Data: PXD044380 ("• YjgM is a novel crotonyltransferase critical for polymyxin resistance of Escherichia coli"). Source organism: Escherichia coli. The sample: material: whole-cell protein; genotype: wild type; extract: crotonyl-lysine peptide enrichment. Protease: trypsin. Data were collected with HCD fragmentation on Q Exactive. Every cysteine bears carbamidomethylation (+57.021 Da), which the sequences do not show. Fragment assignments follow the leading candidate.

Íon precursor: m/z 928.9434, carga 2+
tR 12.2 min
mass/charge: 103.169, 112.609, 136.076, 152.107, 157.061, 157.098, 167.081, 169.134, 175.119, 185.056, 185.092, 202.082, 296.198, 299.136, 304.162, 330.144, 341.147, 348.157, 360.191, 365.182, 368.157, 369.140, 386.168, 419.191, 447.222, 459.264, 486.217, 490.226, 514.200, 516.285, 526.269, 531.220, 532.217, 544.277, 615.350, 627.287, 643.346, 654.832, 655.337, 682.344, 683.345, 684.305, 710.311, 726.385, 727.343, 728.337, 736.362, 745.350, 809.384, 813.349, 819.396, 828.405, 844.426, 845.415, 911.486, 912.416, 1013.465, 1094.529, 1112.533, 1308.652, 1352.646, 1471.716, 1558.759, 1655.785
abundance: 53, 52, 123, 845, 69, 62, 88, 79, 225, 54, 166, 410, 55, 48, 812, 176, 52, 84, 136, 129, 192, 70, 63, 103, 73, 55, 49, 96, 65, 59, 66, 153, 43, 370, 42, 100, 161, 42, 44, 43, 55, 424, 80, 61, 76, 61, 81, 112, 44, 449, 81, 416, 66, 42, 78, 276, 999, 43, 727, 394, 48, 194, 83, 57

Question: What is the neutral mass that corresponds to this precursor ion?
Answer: With 1.00728 as the proton mass, (m/z − 1.00728) × 2 = 1855.872 Da.

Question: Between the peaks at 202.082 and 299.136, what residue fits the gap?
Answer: A residue mass of 97.053, that of proline (P), matches the observed gap of 97.054.

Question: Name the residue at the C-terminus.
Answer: Residue: arginine (R).

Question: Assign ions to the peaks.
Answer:
m/z 175.119: y1
m/z 304.162: y2
m/z 419.191: y3
m/z 490.226: y4
m/z 627.287: y5
m/z 684.305: y6
m/z 813.349: y7
m/z 912.416: y8
m/z 1013.465: y9
m/z 1112.533: y10
m/z 1308.652: y11
m/z 654.832: y11²⁺
m/z 1471.716: y12
m/z 736.362: y12²⁺
m/z 1558.759: y13
m/z 828.405: y14²⁺
m/z 202.082: b2
m/z 299.136: b3
m/z 386.168: b4
m/z 745.350: b6
m/z 844.426: b7
m/z 1094.529: y10-H2O
m/z 819.396: y14-H2O²⁺
m/z 185.056: b2-NH3
m/z 368.157: b4-H2O
m/z 369.140: b4-NH3
m/z 531.220: b5-H2O
m/z 727.343: b6-H2O
m/z 157.098: PS-CO internal
m/z 167.081: PS-H2O internal
m/z 185.092: PS internal
m/z 296.198: K(cr)V internal
m/z 330.144: PSY-H2O internal
m/z 348.157: PSY internal
m/z 360.191: YK(cr) internal
m/z 447.222: SYK(cr) internal
m/z 544.277: PSYK(cr) internal
m/z 643.346: PSYK(cr)V internal
m/z 136.076: immonium Y
m/z 655.337: y11²⁺+i

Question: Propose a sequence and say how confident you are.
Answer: SNPSYK(cr)VTVEGHADER
Confidence: secure
Next best: none found

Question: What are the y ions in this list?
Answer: y1, y2, y3, y4, y5, y6, y7, y8, y9, y10, y11, y12, y13 and y14.

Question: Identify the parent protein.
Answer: Peptidoglycan-associated lipoprotein (pal, P0A913), residues 97 to 112.

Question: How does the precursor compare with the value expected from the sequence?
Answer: Expected m/z 928.9423; deviation +1.2 ppm.